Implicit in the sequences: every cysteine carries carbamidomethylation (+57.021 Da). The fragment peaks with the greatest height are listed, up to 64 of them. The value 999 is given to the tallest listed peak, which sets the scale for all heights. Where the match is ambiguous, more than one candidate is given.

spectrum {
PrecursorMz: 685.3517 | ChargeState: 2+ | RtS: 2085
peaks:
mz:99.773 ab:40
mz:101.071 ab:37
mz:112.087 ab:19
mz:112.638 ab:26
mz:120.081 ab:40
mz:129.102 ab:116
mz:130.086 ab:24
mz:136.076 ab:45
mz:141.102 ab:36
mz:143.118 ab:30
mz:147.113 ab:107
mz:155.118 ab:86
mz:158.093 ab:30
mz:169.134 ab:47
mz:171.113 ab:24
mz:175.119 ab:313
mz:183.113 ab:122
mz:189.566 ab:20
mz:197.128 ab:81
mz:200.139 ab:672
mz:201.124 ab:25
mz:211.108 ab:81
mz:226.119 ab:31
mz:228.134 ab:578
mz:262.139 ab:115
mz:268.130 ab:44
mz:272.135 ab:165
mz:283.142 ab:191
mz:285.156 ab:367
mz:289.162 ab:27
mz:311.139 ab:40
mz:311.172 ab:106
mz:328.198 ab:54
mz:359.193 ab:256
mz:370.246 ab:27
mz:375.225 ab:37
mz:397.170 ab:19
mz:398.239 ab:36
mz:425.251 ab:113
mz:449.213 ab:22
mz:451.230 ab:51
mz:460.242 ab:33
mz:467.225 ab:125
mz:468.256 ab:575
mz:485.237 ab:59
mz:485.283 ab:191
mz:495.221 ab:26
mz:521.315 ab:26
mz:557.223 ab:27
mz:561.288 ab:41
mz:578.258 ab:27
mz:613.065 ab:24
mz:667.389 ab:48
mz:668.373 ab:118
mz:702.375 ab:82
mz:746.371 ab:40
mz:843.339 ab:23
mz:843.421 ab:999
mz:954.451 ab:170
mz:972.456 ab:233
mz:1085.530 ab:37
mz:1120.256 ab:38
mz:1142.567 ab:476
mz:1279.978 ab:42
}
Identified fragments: 147.11 (y1) | 262.14 (y2) | 359.19 (y3) | 460.24 (y4) | 561.29 (y5) | 746.37 (y7) | 843.42 (y8) | 972.46 (y9) | 1142.57 (y11) | 228.13 (b2) | 285.16 (b3) | 398.24 (b4) | 129.10 (y1-H2O) | 130.09 (y1-NH3) | 954.45 (y9-H2O) | 211.11 (b2-NH3) | 268.13 (b3-NH3) | 200.14 (a2) | 370.25 (a4) | 143.12 (int LG-CO) | 171.11 (int LG) | 283.14 (int PGQ) | 485.24 (int PGQTT) | 101.07 (imm. Q)
Candidates: {"NLGIEPGQTTPDK": "near certain"}
PTMs: none
Formula: C58H96N16O22
Precursor mass error: +0.2 ppm
Share of listed intensity explained: 61%
Cleavages seen: 10 of 12
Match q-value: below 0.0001
Observed mass: 1368.689 Da

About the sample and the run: The sample originates from Schistosoma mansoni. Conditions of this sample: material: esophageal fragment; time: adult, 45 days after mouse infection. Peptides were generated by digestion with trypsin.